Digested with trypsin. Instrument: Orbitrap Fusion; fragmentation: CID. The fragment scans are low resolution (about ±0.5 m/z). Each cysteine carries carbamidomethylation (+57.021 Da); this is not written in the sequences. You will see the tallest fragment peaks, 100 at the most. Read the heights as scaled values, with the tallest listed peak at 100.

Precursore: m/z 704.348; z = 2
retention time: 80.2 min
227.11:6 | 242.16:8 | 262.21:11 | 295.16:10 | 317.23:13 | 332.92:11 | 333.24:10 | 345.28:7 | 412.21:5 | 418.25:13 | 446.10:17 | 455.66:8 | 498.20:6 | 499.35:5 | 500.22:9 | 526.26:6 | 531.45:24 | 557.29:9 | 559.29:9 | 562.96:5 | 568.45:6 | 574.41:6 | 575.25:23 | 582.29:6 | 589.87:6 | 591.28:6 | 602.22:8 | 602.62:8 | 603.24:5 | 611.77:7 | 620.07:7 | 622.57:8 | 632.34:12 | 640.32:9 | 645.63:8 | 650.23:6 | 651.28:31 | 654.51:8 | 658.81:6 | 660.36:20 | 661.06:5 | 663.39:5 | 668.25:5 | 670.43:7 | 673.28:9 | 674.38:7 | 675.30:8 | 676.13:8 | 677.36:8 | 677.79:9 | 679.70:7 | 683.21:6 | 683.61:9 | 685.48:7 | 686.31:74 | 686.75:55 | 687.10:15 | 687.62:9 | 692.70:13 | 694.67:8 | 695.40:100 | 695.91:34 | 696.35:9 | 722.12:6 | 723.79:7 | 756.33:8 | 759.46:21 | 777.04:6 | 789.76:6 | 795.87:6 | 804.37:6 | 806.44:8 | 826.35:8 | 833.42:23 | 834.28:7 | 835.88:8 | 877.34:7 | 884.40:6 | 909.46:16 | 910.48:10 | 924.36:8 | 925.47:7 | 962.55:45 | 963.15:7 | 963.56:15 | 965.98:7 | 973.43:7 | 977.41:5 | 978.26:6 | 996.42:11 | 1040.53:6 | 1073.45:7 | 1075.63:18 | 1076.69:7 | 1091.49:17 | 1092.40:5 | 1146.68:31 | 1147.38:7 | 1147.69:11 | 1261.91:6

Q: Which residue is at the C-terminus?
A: Lysine, symbol K.

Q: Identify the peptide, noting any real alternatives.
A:
- TCALECAATLGIK | 0.99

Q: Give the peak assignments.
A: [(242.16, "y2-H2O"), (262.21, "b2"), (317.23, "y3"), (333.24, "b3"), (418.25, "a4"), (446.10, "b4"), (531.45, "y5"), (557.29, "b5-H2O"), (575.25, "b5"), (695.40, "precursor-H2O(2+)"), (806.44, "b7"), (833.42, "y8"), (834.28, "y8 M+1"), (877.34, "b8"), (962.55, "y9"), (1073.45, "b10-H2O"), (1075.63, "y10"), (1076.69, "y10 M+1"), (1091.49, "b10"), (1092.40, "b10 M+1"), (1146.68, "y11")]

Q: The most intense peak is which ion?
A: m/z 695.40: precursor-H2O(2+), the whole peptide after loss of water.